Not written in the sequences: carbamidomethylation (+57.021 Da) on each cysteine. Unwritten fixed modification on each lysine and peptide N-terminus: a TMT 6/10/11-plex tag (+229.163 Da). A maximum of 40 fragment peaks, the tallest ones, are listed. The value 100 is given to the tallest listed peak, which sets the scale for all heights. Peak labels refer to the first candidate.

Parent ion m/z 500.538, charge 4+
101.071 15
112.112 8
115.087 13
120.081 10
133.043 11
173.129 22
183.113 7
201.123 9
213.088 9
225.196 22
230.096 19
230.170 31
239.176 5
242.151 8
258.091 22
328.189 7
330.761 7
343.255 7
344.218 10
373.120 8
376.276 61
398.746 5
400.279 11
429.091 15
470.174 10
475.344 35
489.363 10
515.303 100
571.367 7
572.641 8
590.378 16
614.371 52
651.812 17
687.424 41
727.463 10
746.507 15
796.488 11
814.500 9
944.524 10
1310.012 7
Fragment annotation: 515.303 (b3); 376.276 (y1); 614.371 (b4); 687.424 (y4); 475.344 (y2); 230.170 (cleaved tag); 173.129 (int(IS-CO)); 258.091 (int(PC)); 230.096 (int(PC-CO)); 590.378 (y3); 101.071 (immonium Q); 133.043 (immonium C(cam)); 796.488 (b6-H2O); 400.279 (b2); 470.174 (int(PCPD)); 727.463 (b5); 344.218 (y4^2); 944.524 (y6); 814.500 (b6); 213.088 (int(PD)); 201.123 (int(IS)); 373.120 (int(CPD)); 242.151 (int(IQ)); 183.113 (int(IS-H2O)); 343.255 (b1); 328.189 (int(DVI))
First choice: LGDVISIQPCPDVK
Estimated probability: 99%
Molecular formula: C83[13C]8H153N19[15N]2O26S; Monoisotopic mass: 1998.1225 Da; Matched intensity: 79%; Bond coverage: 11 of 13; Taxon: Rattus norvegicus; Order not fixed by the main ion series: I7-Q8, P9-C10

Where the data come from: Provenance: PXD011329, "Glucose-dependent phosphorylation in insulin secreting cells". The sample material stems from Rattus norvegicus. Sample details: strain: INS-1E; material: cell lysate; medium: Krebs-Ringer bicarbonate HEPES buffer; multiplexed conditions: high glucose 16.7 mM and low glucose 2.5 mM at 5, 30 and 60 min. Cleaved with trypsin. Instrument of acquisition: LTQ Orbitrap Elite.